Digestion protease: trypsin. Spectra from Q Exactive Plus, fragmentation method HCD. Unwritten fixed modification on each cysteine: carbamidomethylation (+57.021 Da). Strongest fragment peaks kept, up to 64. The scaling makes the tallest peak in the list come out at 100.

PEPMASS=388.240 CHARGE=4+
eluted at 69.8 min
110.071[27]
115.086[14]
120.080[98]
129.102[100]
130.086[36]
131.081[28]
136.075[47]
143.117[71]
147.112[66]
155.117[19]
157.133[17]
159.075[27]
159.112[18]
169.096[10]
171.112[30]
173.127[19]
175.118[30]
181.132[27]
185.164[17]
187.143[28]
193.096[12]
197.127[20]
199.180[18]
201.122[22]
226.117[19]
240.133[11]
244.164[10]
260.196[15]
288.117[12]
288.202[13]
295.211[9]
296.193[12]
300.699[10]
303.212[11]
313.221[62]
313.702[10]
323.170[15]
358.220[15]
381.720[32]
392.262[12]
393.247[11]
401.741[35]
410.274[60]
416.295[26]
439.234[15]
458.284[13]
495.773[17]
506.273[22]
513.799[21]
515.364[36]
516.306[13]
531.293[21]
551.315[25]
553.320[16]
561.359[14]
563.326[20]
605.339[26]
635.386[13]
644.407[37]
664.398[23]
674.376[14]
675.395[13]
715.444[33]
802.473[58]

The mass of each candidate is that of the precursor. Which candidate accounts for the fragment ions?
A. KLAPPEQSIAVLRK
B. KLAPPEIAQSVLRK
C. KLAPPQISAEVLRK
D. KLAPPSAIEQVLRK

C, that is, KLAPPQISAEVLRK. How many b and y ions match? 6 for A, 6 for B, 13 for C and 6 for D.

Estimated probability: 99%
Assigned peaks: 129.102 = y1-H2O, 130.086 = y1-NH3, 147.112 = y1, 197.127 = b4-NH3^2, 288.117 = internal SAE, 295.211 = b3-H2O, 296.193 = b3-NH3, 303.212 = y2, 313.221 = b3, 313.702 = y5-H2O^2, 323.170 = internal PPQ, 358.220 = y6^2, 392.262 = b4-H2O, 393.247 = b4-NH3, 401.741 = y7^2, 410.274 = b4, 416.295 = y3, 458.284 = y8^2, 513.799 = y9-NH3^2, 515.364 = y4, 635.386 = b6, 644.407 = y5, 715.444 = y6, 802.473 = y7